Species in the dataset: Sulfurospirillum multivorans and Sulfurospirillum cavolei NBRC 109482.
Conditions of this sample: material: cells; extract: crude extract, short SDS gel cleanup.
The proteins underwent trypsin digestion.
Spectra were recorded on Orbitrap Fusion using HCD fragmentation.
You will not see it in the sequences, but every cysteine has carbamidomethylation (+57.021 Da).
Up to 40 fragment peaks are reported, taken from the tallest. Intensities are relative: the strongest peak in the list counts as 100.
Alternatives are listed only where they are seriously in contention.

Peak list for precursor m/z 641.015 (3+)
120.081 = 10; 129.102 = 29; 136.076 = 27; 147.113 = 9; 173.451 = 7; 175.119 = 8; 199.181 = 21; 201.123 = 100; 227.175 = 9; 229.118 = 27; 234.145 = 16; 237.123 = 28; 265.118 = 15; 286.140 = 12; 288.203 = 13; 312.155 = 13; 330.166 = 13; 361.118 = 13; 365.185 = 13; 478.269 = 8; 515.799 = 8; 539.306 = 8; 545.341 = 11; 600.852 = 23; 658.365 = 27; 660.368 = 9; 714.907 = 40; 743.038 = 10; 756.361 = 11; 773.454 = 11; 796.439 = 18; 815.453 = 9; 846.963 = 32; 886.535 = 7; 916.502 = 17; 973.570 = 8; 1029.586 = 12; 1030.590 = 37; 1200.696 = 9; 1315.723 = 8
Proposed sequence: DITYLDGLGSLLDKELR, probability 0.99
Elemental formula: C85H141N21O29
Monoisotopic mass: 1920.0204 Da
Explained intensity: 76%
Bonds covered: 13 of 16
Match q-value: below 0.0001
Protein match: Glycine--tRNA ligase beta subunit (glyS, A0AA86AMJ0)
Position in protein: 344-360
Taxon: Sulfurospirillum multivorans
Neutral mass: 1920.023 Da
Annotation: 175.119 [y1] | 288.203 [y2] | 545.341 [y4] | 660.368 [y5] | 773.454 [y6] | 886.535 [y7] | 973.570 [y8] | 1030.590 [y9] | 515.799 [y9^2] | 1200.696 [y11] | 600.852 [y11^2] | 1315.723 [y12] | 658.365 [y12^2] | 714.907 [y13^2] | 796.439 [y14^2] | 846.963 [y15^2] | 229.118 [b2] | 330.166 [b3] | 312.155 [b3-18] | 201.123 [a2] | 199.181 [int(LL-28)] | 227.175 [int(LL)] | 237.123 [int(TY-28)] | 265.118 [int(TY)] | 286.140 [int(LDG)] | 136.076 [imm Y]